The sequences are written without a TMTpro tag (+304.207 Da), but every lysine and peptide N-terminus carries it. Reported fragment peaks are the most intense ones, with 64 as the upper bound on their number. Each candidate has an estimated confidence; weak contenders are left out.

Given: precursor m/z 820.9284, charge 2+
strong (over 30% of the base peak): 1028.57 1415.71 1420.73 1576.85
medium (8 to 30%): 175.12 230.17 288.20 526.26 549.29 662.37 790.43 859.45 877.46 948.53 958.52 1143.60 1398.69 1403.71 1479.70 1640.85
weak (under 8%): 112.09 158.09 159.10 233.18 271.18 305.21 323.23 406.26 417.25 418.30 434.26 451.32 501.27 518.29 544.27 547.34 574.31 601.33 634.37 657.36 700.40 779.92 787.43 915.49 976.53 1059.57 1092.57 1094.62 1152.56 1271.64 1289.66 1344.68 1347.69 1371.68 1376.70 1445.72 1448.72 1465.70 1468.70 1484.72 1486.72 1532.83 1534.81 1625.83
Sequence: EDIQSVM(ox)TEIR
How sure: 99%
Theoretical neutral mass: 1639.8412 Da
Mass error: +0.7 ppm
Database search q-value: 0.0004
Taxon: Homo sapiens
Fragment assignments: 175.12 y1 | 288.20 y2 | 417.25 y3 | 518.29 y4 | 1092.57 y9 | 434.26 b1 | 549.29 b2 | 662.37 b3 | 790.43 b4 | 877.46 b5 | 976.53 b6 | 158.09 y1-17 | 271.18 y2-17 | 501.27 y4-17 | 601.33 y5-64 | 700.40 y6-64 | 787.43 y7-64 | 915.49 y8-64 | 1028.57 y9-64 | 1143.60 y10-64 | 859.45 b5-18 | 958.52 b6-18 | 1059.57 b7-64 | 1289.66 b9-64 | 1448.72 b10-18 | 406.26 a1 | 634.37 a3 | 948.53 a6 | 1640.85 parent | 112.09 immonium R-17 | 305.21 cleaved tag

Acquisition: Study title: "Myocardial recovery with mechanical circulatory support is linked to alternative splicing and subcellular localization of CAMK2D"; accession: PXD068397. Source species: Homo sapiens. Proteolysis: trypsin. Data acquired on Q Exactive HF-X. Peaks come from MaxQuant's processed lists, in which most multiply charged fragments are given as 1+.